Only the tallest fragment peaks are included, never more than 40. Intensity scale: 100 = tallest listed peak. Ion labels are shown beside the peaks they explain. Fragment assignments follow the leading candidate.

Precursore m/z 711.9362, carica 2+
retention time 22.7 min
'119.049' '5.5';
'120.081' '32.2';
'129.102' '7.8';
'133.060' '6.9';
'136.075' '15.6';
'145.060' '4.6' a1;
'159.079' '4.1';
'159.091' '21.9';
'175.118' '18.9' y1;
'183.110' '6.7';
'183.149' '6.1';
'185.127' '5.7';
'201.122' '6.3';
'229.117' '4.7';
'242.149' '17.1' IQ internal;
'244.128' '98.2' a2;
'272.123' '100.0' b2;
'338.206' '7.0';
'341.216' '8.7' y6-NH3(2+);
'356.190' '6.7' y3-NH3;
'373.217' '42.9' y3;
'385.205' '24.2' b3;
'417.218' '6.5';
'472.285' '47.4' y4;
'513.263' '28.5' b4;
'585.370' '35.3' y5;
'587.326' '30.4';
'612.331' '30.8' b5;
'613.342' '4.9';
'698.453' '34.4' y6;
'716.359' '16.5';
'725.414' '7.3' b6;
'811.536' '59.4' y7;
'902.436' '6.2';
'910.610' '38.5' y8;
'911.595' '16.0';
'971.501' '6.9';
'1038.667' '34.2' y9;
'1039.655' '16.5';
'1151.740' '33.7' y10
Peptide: (+57.02)-DVIQVLILVPTR
Match confidence: 0.45
Other contenders: D(+57.02)VIQVLILVPTR (0.25)
Too few site-determining ions to place the modification firmly.

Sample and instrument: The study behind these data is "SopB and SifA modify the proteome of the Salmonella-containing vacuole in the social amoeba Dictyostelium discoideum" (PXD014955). Organisms in this study: Dictyostelium discoideum and Salmonella enterica subsp. enterica serovar Typhimurium str. 14028S. The peptides result from digestion with trypsin. Instrument: Q Exactive; fragmentation: HCD.